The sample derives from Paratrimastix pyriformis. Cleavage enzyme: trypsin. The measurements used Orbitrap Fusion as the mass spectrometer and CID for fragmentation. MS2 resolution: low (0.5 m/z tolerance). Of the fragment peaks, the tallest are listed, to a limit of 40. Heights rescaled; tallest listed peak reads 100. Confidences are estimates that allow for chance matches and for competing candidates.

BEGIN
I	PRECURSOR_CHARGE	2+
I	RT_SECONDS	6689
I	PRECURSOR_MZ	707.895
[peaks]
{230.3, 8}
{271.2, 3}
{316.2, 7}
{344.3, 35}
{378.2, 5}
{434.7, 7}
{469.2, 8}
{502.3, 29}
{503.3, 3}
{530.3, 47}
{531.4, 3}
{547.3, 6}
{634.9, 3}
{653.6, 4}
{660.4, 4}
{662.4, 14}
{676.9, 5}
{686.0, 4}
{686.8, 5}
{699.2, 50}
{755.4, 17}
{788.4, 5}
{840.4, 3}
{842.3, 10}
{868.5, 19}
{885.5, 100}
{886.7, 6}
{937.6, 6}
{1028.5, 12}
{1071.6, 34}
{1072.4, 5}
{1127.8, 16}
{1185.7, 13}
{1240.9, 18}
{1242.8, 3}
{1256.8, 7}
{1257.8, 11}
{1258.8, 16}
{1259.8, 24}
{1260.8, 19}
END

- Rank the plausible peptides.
  (tmt)-NWPQLC(cam)VLR [very high]

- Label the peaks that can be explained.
  271.2: y2-NH3
316.2: a1
344.3: b1
502.3: a2
530.3: b2
531.4: b2 13C
547.3: y4
660.4: y5
699.2: prec-H2O(2+)
755.4: b4
788.4: y6
868.5: b5
885.5: y7
1028.5: b6
1071.6: y8
1072.4: y8 13C
1127.8: b7

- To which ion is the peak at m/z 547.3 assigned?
  m/z 547.3 represents y4, namely the last 4 residues (CVLR), charge 1+.